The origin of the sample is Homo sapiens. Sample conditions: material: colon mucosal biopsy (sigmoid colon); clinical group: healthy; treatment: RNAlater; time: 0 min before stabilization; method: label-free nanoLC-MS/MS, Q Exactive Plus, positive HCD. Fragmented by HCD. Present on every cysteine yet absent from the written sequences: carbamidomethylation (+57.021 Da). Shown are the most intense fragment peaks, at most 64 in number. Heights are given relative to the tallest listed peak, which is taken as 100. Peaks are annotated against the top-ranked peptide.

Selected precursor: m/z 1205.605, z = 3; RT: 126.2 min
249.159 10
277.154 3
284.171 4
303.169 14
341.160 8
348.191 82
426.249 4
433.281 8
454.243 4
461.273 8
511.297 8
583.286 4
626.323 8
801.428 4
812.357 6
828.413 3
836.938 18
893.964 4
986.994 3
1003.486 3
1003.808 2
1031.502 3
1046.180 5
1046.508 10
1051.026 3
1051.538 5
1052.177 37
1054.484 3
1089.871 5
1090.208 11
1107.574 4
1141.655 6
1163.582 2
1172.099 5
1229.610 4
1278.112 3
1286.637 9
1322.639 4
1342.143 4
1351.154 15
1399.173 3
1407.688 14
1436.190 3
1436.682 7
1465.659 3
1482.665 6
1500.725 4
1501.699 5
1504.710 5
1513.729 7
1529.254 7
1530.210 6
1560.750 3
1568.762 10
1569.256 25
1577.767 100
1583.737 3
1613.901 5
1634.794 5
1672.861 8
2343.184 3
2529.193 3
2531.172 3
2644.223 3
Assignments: {"284.171": "y2 +HK", "511.297": "y4 +VQ", "626.323": "y5 +D", "1672.861": "y14", "836.938": "y14++", "893.964": "y15++ +N", "986.994": "y16++ +W", "1051.026": "y17++ +Q", "1107.574": "y18++ +I", "2343.184": "y19 +E", "1172.099": "y19++", "1229.610": "y20++ +D", "1286.637": "y21++ +N", "1351.154": "y22++ +E", "1407.688": "y23++ +I", "1500.725": "y24++ +W", "1529.254": "y25++ +G", "1577.767": "y26++ +P", "1089.871": "y27+++ +I", "348.191": "b3 +ALY", "461.273": "b4 +I", "801.428": "b7 +PGW", "828.413": "y14-NH3++", "1163.582": "y19-NH3++", "1278.112": "y21-NH3++", "1342.143": "y22-H2O++", "1399.173": "y23-NH3++", "1568.762": "y26-H2O++", "1569.256": "y26-NH3++", "433.281": "a4", "249.159": "int(LY-CO)", "277.154": "int(LY)", "341.160": "int(PGW)", "454.243": "int(IPGW)", "583.286": "int(PGWIE)", "1090.208": "y27+++ isotope"}
Best hit: ALYIPGWIENDEIQWNPPRPEINKDDVQHK - very strong
Monoisotopic mass: 3613.7954 Da
Backbone bonds with an ion: 17 of 29
Observed mass: 3613.793 Da
Residues the ladder does not order: A1-Y3, P17-D25, V27-Q28, H29-K30